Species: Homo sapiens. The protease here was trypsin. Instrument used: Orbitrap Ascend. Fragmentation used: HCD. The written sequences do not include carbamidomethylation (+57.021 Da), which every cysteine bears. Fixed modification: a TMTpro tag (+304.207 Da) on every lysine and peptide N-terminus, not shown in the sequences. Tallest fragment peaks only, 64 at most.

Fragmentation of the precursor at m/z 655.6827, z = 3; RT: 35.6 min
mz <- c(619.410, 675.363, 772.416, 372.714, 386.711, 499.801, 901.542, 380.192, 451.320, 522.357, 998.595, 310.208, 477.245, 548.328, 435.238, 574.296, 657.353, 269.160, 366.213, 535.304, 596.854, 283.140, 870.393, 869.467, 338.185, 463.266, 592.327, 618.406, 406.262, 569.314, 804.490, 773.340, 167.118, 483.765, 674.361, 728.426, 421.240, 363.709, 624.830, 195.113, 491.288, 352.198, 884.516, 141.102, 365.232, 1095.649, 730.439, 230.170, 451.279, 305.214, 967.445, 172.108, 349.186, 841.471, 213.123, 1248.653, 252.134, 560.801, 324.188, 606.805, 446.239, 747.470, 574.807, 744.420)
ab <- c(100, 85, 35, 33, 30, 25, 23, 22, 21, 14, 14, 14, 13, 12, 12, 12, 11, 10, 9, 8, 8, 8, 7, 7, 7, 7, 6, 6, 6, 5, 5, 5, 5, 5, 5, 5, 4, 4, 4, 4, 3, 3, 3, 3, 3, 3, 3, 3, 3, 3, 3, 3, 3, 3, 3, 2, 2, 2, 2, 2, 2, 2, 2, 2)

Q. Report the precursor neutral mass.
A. Neutral mass = 3 × (m/z − 1.00728) = 1964.026 Da.

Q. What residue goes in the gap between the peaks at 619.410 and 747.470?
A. The gap equals 128.060 and corresponds to glutamine (Q), which has a residue mass of 128.059.

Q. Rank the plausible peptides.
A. TEGT[+79.9663]PPPPGQPAK
Match probability: 99%

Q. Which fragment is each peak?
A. 619.410 (y3) | 675.363 (b4-H3PO4) | 772.416 (b5-H3PO4) | 499.801 (y7++) | 901.542 (y6) | 380.192 (int. PPGQ) | 451.320 (y1) | 522.357 (y2) | 998.595 (y7) | 310.208 (y3++) | 477.245 (int. PPPGQ) | 548.328 (y8++) | 574.296 (int. PPPPGQ) | 535.304 (b2) | 596.854 (y9++) | 283.140 (int. PGQ) | 870.393 (b5) | 869.467 (b6-H3PO4) | 592.327 (b3) | 406.262 (b1) | 804.490 (y5) | 773.340 (b4) | 167.118 (int. PP-CO) | 195.113 (int. PP) | 491.288 (y7-NH3++) | 884.516 (y6-NH3) | 1095.649 (y8) | 730.439 (y4-NH3) | 451.279 (y6++) | 305.214 (tag ion) | 967.445 (b6) | 349.186 (int. PPPG) | 1248.653 (b10-H3PO4) | 252.134 (int. PPG) | 446.239 (int. PPPPG) | 747.470 (y4)

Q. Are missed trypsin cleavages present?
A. None present.

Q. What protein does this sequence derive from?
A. Probable E3 ubiquitin-protein ligase HECTD4 (HECTD4, Q9Y4D8), residues 2077 to 2089.

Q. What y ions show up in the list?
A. y1, y2, y3, y4, y5, y6, y7, y8 and y9.

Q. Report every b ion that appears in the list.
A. b1, b2, b3, b4, b5 and b6.